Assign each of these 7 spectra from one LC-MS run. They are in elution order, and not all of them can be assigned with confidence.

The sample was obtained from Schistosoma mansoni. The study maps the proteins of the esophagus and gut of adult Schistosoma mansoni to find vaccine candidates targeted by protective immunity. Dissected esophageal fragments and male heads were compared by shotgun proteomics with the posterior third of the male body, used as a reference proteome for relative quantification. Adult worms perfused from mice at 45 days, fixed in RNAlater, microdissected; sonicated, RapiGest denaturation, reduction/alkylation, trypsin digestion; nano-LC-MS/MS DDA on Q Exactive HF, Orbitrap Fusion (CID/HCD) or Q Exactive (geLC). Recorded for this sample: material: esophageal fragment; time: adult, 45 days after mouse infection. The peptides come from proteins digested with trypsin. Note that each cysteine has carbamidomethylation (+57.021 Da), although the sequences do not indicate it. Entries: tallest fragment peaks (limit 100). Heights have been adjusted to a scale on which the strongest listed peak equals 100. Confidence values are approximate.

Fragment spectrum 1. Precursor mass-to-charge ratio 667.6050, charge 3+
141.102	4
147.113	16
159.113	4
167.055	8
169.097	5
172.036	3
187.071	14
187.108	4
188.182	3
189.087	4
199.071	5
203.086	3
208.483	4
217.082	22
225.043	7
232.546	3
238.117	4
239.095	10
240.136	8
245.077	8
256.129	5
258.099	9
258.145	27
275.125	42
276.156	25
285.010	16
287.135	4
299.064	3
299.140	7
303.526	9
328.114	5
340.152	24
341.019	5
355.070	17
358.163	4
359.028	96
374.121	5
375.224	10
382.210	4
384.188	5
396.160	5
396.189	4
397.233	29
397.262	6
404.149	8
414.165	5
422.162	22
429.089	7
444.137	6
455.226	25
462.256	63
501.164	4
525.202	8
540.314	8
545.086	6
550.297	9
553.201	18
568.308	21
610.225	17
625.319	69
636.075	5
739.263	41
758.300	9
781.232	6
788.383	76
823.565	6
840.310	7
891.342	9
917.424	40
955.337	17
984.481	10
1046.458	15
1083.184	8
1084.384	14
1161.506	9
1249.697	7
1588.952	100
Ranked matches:
- HHM(ox)MGETDEEYYSVEK, very high, 98%
Chemical formula: C84H121N21O32S2
Cleavages seen: 14 of 15
Fragment ions: 788.383 is y6; 625.319 is y5; 462.256 is y4; 275.125 is b2; 739.263 is b6; 917.424 is y7; 258.145 is y2-H2O; 276.156 is y2; 422.162 is b3; 217.082 is TD internal; 553.201 is b4; 955.337 is b8; 610.225 is b5; 147.113 is y1; 1046.458 is y8; 1084.384 is b9; 187.071 is GE internal; 375.224 is y3; 891.342 is b8-CH4SO; 525.202 is a4; 245.077 is DE internal; 404.149 is b3-H2O; 840.310 is b7; 374.121 is DEE internal; 414.165 is YYS internal; 169.097 is SV-H2O internal; 199.071 is TD-H2O internal; 187.108 is SV internal; 189.087 is TD-CO internal; 159.113 is SV-CO internal; 358.163 is b3-CH4SO

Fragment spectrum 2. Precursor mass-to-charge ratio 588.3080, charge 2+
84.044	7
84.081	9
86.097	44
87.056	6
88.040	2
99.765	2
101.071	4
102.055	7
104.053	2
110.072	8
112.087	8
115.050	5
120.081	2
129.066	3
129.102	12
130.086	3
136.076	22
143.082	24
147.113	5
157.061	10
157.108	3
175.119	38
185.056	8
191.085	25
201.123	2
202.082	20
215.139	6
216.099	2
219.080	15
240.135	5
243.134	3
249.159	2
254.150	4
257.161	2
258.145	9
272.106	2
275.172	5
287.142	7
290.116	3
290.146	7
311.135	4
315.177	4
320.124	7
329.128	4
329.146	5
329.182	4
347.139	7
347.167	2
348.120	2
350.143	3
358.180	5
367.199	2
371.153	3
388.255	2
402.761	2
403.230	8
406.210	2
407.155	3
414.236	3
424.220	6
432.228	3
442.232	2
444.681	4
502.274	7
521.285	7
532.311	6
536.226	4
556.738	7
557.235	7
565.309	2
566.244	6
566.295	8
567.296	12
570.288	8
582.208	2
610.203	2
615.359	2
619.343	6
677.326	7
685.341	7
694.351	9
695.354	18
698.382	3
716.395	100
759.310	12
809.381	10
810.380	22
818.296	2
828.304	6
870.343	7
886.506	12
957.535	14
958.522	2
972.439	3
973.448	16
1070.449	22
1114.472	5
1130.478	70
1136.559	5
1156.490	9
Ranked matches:
- SMAGLPSGSIQK, very high, 99%
Chemical formula: C49H86N14O17S
Cleavages seen: 9 of 11
Fragment ions: 716.395 is y7; 86.097 is immonium L/I; 191.085 is a2; 219.080 is b2; 957.535 is y10; 886.506 is y9; 129.102 is y1-H2O; 258.145 is y2-NH3; 84.081 is immonium K-NH3; 570.288 is PSGSIQ internal; 347.139 is b4; 84.044 is immonium Q-NH3; 619.343 is y6; 532.311 is y5; 147.113 is y1; 329.146 is PSGS internal; 275.172 is y2; 329.182 is SIQ internal; 329.128 is b4-H2O; 101.071 is immonium Q; 130.086 is y1-NH3; 290.116 is b3; 698.382 is y7-H2O; 257.161 is y2-H2O; 442.232 is PSGSI internal; 104.053 is immonium M; 388.255 is y3; 272.106 is b3-H2O

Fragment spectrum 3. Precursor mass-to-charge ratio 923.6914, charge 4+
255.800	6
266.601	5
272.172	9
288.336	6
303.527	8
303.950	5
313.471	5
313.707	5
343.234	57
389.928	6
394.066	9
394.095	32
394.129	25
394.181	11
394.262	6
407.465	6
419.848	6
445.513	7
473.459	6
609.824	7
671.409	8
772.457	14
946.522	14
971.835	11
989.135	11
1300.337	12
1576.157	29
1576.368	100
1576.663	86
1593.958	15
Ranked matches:
- TDSPTTSKLPSDNQTDQPLLECSTESSTSLQPVK, low, 60%
Fragment ions: 343.234 is y3; 946.522 is y9; 772.457 is y7; 671.409 is y6

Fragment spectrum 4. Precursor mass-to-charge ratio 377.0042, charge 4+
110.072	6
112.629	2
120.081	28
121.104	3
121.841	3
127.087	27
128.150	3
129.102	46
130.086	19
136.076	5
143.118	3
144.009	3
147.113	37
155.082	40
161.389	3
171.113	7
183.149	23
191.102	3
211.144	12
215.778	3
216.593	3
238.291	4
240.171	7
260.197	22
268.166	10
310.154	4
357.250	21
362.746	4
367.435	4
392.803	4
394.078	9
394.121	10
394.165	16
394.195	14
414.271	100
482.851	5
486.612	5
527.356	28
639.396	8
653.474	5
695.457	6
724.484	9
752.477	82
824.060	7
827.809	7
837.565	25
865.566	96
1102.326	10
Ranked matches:
- IGSKRPLLLLGPLK, very high, 99%
Chemical formula: C71H129N19O16
Cleavages seen: 9 of 13
Fragment ions: 414.271 is y4; 865.566 is b8; 752.477 is b7; 129.102 is y1-H2O; 155.082 is GP internal; 147.113 is y1; 527.356 is y5; 127.087 is GP-CO internal; 837.565 is a8; 183.149 is PL-CO internal; 260.197 is y2; 357.250 is y3; 130.086 is y1-NH3; 211.144 is PL internal; 268.166 is LGP internal; 724.484 is a7; 639.396 is b6; 171.113 is b2; 143.118 is a2

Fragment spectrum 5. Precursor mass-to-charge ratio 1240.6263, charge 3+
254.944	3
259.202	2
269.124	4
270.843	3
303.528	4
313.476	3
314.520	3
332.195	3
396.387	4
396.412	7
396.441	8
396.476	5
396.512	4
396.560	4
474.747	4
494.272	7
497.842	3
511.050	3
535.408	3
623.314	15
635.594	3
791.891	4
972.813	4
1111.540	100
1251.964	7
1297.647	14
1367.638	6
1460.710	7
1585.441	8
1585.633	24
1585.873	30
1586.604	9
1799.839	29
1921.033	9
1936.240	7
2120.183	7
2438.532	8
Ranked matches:
- ISLFSETTGTLKDVTDVLPNGAYSVPLYDEGVYR, low, 60%
Fragment ions: 1111.540 is y9; 1799.839 is y16; 623.314 is y5; 1297.647 is y11; 1921.033 is b18; 494.272 is y4; 1460.710 is y12; 269.124 is PNG internal

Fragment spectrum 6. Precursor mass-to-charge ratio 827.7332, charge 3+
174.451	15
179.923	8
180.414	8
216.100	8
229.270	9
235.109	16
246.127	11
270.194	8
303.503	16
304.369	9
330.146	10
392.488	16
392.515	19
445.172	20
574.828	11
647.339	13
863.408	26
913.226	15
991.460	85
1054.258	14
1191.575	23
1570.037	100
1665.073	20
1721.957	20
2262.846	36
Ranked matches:
- (pyro)-QFADFSQELGLASLGASEEEITR, high, 90%
Chemical formula: C108H165N27O40
Cleavages seen: 6 of 22
Fragment ions: 991.460 is y9; 863.408 is y7; 1191.575 is y11; 445.172 is b4; 647.339 is y5; 330.146 is b3; 216.100 is GAS internal

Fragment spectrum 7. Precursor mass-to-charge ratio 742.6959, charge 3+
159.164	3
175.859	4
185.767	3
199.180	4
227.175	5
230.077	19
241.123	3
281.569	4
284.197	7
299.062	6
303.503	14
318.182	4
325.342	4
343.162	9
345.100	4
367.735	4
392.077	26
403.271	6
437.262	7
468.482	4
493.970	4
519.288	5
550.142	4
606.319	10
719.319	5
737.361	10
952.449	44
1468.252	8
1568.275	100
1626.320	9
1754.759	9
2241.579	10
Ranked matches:
- DNLLEDSFQLVSQMSSSGLR, high, 90%
Chemical formula: C93H152N26O35S
Cleavages seen: 6 of 19
Fragment ions: 952.449 is y9; 230.077 is b2; 737.361 is y7; 606.319 is y6; 343.162 is b3; 519.288 is y5